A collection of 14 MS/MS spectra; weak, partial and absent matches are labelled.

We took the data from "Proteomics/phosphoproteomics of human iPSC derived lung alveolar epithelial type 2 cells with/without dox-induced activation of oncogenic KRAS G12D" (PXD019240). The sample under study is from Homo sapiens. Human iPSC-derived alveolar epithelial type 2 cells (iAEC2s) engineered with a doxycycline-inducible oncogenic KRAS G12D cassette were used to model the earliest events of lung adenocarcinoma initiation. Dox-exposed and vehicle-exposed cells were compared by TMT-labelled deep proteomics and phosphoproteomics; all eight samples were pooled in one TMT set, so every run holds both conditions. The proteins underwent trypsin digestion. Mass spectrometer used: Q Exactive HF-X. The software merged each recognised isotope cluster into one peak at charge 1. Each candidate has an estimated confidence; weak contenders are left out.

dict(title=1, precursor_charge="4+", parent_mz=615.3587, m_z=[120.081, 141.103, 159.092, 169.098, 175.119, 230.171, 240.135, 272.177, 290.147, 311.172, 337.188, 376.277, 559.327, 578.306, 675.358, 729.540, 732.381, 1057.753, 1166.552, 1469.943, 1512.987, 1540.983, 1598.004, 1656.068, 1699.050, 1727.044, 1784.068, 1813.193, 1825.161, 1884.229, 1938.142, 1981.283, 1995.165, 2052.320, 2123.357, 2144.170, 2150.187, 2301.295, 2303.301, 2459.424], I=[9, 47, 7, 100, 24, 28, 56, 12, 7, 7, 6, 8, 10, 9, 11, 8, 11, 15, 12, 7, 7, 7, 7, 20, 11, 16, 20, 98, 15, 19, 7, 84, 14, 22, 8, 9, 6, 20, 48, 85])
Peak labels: F immonium (120.081), y1 (175.119), whole tag (230.171), y6 (578.306), y7 (675.358), a3 (729.540), y8 (732.381), b9 (1469.943), a10 (1512.987), b10 (1540.983), b11 (1598.004), a12 (1699.050), b12 (1727.044), b13 (1784.068), b15 (1938.142), b16 (1995.165)
Potential peptides: {"[+229.1629]-K[+229.1629]GISGK[+229.1629]GPGAGEGPGGAFAR": "90%"}
Bonds covered: 9 of 19

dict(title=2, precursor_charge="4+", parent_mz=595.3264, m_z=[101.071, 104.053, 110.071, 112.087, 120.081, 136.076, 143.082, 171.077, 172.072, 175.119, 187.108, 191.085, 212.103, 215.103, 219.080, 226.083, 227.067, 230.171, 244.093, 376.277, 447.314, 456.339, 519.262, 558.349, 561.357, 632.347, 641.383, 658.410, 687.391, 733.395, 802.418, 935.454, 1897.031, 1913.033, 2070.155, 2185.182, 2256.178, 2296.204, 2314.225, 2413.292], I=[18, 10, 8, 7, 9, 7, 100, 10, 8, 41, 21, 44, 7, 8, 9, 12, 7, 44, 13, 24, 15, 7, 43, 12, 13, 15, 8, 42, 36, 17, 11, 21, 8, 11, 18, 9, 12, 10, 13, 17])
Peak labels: whole tag (230.171), y1 (376.277), y2 (447.314), b3 (519.262), y3 (561.357), b4 (632.347), y4-NH3 (641.383), y4 (658.410), b5 (733.395), b6-H2O (802.418), b7 (935.454)
Potential peptides: {"[+229.1629]-SSDITSDLGNVLTSTPNAK[+229.1629]": "90%"}
Bonds covered: 8 of 18

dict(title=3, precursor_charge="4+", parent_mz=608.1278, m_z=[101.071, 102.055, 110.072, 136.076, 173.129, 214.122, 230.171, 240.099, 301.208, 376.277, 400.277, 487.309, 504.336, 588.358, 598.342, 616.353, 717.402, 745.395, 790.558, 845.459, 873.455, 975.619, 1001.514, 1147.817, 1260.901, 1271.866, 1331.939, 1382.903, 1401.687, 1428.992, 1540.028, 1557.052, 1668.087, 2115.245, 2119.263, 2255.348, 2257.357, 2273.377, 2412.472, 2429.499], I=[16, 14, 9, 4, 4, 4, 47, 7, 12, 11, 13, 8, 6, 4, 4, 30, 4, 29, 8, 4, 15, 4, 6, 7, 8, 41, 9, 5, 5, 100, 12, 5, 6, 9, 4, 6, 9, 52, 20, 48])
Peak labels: Q immonium (101.071), E immonium (102.055), whole tag (230.171), b1 (301.208), y1 (376.277), b2 (400.277), b3 (487.309), a4 (588.358), b4-H2O (598.342), b4 (616.353), a5 (717.402), b5 (745.395), y3 (790.558), a6 (845.459), b6 (873.455), b7 (1001.514), y4 (1147.817), y5 (1260.901), y6 (1331.939), y7 (1428.992), y8-NH3 (1540.028), y8 (1557.052), y9-NH3 (1668.087), p (2429.499)
Potential peptides: {"[+229.1629]-AVSEEQQPALK[+229.1629]GK[+229.1629]K[+229.1629]": "99%"}
Bonds covered: 12 of 13 | From protein: ATP-binding cassette sub-family F member 1 (ABCF1, Q8NE71)

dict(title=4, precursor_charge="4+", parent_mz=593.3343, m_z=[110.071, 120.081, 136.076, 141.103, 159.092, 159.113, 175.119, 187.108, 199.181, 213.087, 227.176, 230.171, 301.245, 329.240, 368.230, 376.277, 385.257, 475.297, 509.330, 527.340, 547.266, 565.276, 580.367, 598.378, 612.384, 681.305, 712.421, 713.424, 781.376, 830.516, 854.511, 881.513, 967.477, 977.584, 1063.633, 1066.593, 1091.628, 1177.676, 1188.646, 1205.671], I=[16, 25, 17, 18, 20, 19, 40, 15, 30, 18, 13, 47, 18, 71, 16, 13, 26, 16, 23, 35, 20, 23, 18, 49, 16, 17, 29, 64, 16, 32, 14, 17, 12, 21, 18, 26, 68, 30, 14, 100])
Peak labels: F immonium (120.081), y1 (175.119), whole tag (230.171), y3-NH3 (368.230), y3 (385.257), y5 (612.384), b3 (830.516), y7 (854.511), b4 (977.584), a5 (1063.633), y9 (1066.593), b5 (1091.628), a6 (1177.676), b6-NH3 (1188.646), b6 (1205.671)
Potential peptides: {"[+229.1629]-K[+229.1629]ENFNNVPDLELNPIR": "99%"}
Bonds covered: 9 of 15 | From protein: Calcineurin B homologous protein 3 (TESC, Q96BS2)

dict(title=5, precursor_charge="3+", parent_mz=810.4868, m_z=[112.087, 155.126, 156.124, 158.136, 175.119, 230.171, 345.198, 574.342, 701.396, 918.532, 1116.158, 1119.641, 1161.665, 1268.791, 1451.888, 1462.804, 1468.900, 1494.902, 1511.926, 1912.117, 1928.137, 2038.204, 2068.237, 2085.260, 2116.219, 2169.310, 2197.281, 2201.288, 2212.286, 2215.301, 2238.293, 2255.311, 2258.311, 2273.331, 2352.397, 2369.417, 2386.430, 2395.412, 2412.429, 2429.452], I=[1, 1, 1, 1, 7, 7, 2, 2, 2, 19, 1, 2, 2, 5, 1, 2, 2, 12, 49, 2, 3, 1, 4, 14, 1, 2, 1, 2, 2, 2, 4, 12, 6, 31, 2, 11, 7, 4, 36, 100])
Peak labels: R-NH3 immonium (112.087), y1 (175.119), whole tag (230.171), b1 (345.198), int(TK[+229.1629]D) (574.342), y6 (701.396), b4 (918.532), b6 (1161.665), y9 (1268.791), y11-NH3 (1494.902), y11 (1511.926), b12-NH3 (2038.204), y14-NH3 (2068.237), y14 (2085.260), b14-NH3 (2238.293), p (2429.452)
Potential peptides: {"[+229.1629]-DTK[+229.1629]DSRPK[+229.1629]LPQTLSR": "90%"}
Bonds covered: 5 of 14 | From protein: Anterior gradient protein 2 homolog (AGR2, O95994)

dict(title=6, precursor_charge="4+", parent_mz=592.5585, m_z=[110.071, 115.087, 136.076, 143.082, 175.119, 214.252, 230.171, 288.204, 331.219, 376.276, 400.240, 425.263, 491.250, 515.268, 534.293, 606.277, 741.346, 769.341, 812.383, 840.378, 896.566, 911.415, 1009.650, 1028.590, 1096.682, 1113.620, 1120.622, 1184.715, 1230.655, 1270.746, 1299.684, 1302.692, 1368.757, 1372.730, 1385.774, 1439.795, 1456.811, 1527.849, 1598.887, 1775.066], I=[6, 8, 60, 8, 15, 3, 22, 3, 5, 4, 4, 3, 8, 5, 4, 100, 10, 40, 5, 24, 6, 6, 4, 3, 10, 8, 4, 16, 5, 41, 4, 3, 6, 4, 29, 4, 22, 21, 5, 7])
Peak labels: H immonium (110.071), int(AA-CO) (115.087), Y immonium (136.076), int(AA) (143.082), y1 (175.119), whole tag (230.171), y2 (288.204), b1 (331.219), y3 (425.263), b2 (491.250), b3 (606.277), a4 (741.346), b4 (769.341), a5 (812.383), b5 (840.378), y5 (896.566), b6 (911.415), y6 (1009.650), y7 (1096.682), y9 (1270.746), y10-NH3 (1368.757), y10 (1385.774), y11-NH3 (1439.795), y11 (1456.811), y12 (1527.849), y13 (1598.887)
Potential peptides: {"[+229.1629]-TC[+57.0215]DYAAADSSSLNK[+229.1629]HLR": "99%"}
Bonds covered: 14 of 16 | From protein: Zinc finger protein 64 (ZFP64, Q9NTW7)

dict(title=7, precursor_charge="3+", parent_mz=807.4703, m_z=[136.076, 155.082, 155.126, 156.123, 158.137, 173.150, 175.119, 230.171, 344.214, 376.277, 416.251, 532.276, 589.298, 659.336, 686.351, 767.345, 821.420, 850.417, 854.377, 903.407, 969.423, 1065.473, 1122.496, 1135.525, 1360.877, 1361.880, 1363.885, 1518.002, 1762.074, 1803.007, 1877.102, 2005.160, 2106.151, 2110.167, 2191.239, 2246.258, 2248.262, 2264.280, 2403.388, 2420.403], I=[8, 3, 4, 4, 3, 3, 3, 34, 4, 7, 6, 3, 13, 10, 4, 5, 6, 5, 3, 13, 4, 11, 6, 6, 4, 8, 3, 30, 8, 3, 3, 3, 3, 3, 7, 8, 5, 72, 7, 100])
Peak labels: whole tag (230.171), y1 (376.277), b1 (416.251), b3 (659.336), b5 (903.407), y7 (1518.002), y9 (1762.074), b9 (1803.007), y10 (1877.102), y11 (2005.160), p (2420.403)
Potential peptides: {"[+229.1629]-WQDEDGK[+229.1629]K[+229.1629]QLEK[+229.1629]": "99%"}
Bonds covered: 6 of 11 | From protein: Large ribosomal subunit protein uL3 (RPL3, P39023)

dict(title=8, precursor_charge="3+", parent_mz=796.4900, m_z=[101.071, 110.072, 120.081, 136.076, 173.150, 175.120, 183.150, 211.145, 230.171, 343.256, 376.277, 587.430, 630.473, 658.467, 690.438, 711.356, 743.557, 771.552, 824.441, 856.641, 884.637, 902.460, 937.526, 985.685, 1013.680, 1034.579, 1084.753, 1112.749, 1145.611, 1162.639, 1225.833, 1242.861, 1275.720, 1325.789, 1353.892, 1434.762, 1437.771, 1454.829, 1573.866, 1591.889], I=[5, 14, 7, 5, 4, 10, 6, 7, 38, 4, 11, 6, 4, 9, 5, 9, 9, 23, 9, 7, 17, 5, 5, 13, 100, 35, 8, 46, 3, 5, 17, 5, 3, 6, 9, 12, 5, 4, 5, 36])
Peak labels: Q immonium (101.071), H immonium (110.072), y1 (175.120), int(PL-CO) (183.150), int(PL) (211.145), whole tag (230.171), b1 (587.430), a2 (630.473), b2 (658.467), y6 (711.356), a3 (743.557), b3 (771.552), y7 (824.441), a4 (856.641), b4 (884.637), y8 (937.526), a5 (985.685), b5 (1013.680), y9 (1034.579), a6 (1084.753), b6 (1112.749), y10-NH3 (1145.611), y10 (1162.639), b7 (1225.833), y11 (1275.720), b8 (1353.892)
Potential peptides: {"[+229.1629]-K[+229.1629]ALIEVLQPLIAEHQAR": "99%"}
Bonds covered: 12 of 16 | From protein: Tryptophan--tRNA ligase, cytoplasmic (WARS1, P23381)

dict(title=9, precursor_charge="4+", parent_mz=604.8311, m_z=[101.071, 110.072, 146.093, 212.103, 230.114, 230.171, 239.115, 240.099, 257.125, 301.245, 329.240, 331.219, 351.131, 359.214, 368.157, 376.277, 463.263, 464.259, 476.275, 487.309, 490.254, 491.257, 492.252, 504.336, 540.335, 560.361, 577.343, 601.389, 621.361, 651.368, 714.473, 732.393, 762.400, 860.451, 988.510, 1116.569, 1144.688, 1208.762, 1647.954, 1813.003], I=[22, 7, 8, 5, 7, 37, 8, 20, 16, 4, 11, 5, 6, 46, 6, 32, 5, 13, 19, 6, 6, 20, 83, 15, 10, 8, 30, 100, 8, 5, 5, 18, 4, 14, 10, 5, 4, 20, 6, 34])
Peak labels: Q immonium (101.071), whole tag (230.171), a1 (301.245), b1 (329.240), y1 (376.277), b2 (476.275), y2-NH3 (487.309), y2 (504.336), b3-CH4SO (540.335), y3 (601.389), y4 (714.473), b4 (732.393), b5 (860.451), b6 (988.510), b7 (1116.569)
Potential peptides: {"[+229.1629]-VM[+15.9949]QQQQQTTQQQLPQK[+229.1629]": "99%"}
Bonds covered: 10 of 15 | From protein: Splicing factor 3A subunit 1 (SF3A1, Q15459)

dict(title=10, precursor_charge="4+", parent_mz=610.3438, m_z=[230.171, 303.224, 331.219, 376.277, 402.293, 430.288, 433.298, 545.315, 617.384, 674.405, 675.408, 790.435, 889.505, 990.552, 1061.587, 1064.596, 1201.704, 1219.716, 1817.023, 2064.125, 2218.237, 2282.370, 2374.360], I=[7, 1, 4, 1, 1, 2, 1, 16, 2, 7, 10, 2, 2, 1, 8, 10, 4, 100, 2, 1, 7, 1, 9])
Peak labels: whole tag (230.171), y1 (376.277), y2-NH3 (430.288)
Potential peptides: {"[+229.1629]-FEEHK[+229.1629]NEK[+229.1629]DM[+15.9949]AK[+229.1629]": "60%"}

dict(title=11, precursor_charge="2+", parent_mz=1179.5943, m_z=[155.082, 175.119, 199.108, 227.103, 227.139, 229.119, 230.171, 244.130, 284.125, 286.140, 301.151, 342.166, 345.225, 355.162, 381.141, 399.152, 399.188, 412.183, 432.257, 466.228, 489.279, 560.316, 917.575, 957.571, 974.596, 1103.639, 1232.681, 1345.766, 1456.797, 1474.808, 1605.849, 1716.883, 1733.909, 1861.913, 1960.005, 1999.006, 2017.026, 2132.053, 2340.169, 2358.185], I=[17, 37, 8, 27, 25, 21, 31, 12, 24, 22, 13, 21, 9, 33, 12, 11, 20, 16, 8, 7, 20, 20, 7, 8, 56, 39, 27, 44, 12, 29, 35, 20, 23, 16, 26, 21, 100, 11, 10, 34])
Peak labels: int(GP) (155.082), y1 (175.119), int(PE-CO) (199.108), int(PE) (227.103), b2 (227.139), int(LD) (229.119), whole tag (230.171), int(GPE) (284.125), int(LDG) (286.140), b3 (342.166), y3 (345.225), int(PEQ) (355.162), int(DGPE) (399.152), b4 (399.188), int(GPEQ) (412.183), y4 (432.257), y5 (489.279), y6 (560.316), y7 (917.575), y8-NH3 (957.571), y8 (974.596), y9 (1103.639), y10 (1232.681), y11 (1345.766), y12-H2O (1456.797), y12 (1474.808), y13 (1605.849), y14-NH3 (1716.883), y14 (1733.909), y16 (1960.005), y17-H2O (1999.006), y17 (2017.026), y18 (2132.053), p (2358.185)
Potential peptides: {"[+42.0106]-ALDGPEQMELEEGK[+229.1629]AGSGLR": "99%"}
Bonds covered: 16 of 19 | From protein: 26S proteasome regulatory subunit 8 (PSMC5, P62195)

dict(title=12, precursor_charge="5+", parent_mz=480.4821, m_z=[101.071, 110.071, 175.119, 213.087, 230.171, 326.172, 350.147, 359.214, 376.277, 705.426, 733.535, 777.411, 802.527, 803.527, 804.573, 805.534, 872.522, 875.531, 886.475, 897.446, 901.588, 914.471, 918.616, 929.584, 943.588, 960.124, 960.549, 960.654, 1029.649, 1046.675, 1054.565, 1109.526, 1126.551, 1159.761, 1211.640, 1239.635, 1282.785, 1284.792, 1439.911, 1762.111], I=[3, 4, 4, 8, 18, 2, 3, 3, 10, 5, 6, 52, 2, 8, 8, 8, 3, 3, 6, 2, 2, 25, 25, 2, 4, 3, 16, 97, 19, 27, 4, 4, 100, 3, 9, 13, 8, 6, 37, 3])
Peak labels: Q immonium (101.071), H immonium (110.071), int(PD) (213.087), whole tag (230.171), int(PDL) (326.172), int(DHP) (350.147), y1 (376.277), y2 (733.535), b4 (777.411), y3 (804.573), a5 (886.475), b5-NH3 (897.446), y4-NH3 (901.588), b5 (914.471), y4 (918.616), y5-NH3 (1029.649), y5 (1046.675), b7-NH3 (1109.526), b7 (1126.551), y6 (1159.761), a8 (1211.640), b8 (1239.635)
Potential peptides: {"[+229.1629]-FREDHPDLIQNAK[+229.1629]K[+229.1629]": "99%"}
Bonds covered: 9 of 13 | From protein: Nucleolar transcription factor 1 (UBTF, P17480)

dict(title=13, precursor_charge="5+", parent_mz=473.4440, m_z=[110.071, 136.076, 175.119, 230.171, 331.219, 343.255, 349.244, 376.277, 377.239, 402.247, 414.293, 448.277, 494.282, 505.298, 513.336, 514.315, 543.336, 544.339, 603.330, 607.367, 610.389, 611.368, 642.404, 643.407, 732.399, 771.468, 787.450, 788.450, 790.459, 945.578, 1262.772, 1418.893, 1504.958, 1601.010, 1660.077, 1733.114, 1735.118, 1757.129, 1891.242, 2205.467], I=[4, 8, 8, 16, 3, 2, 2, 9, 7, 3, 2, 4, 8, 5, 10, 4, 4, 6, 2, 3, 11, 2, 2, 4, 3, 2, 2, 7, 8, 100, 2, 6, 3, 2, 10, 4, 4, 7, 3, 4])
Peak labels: H immonium (110.071), Y immonium (136.076), whole tag (230.171), a1 (349.244), y1 (376.277), b1 (377.239), b2 (448.277), b3 (505.298), y2 (513.336), y3 (610.389)
Potential peptides: {"[+229.1629]-FAGSGNEENRNNAYPHK[+229.1629]": "90%"}
Bonds covered: 6 of 16 | From protein: NHL repeat-containing protein 2 (NHLRC2, Q8NBF2)

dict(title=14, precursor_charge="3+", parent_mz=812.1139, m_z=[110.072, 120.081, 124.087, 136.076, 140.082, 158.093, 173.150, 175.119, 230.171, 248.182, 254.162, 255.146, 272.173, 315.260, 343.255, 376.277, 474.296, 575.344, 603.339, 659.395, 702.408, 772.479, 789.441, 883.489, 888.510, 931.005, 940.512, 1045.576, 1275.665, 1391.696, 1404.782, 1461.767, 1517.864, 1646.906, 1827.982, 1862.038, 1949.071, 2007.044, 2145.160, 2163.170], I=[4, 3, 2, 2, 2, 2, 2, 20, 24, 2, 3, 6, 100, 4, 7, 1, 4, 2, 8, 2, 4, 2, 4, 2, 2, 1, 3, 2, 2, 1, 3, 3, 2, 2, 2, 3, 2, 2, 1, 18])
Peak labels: y1-NH3 (158.093), y1 (175.119), whole tag (230.171), y2-H2O (254.162), y2-NH3 (255.146), y2 (272.173), a1 (315.260), b1 (343.255), b2 (474.296), a3 (575.344), b3 (603.339), int(K[+229.1629]SVD) (659.395), b4 (702.408), b5 (789.441), b6 (888.510), b11 (1391.696), b13 (1862.038), b14 (1949.071), b16-H2O (2145.160), b16 (2163.170)
Potential peptides: {"[+229.1629]-LMEVSVTESGEIK[+229.1629]SVDPR": "99%"}
Bonds covered: 11 of 17 | From protein: Lysine-specific demethylase 3B (KDM3B, Q7LBC6)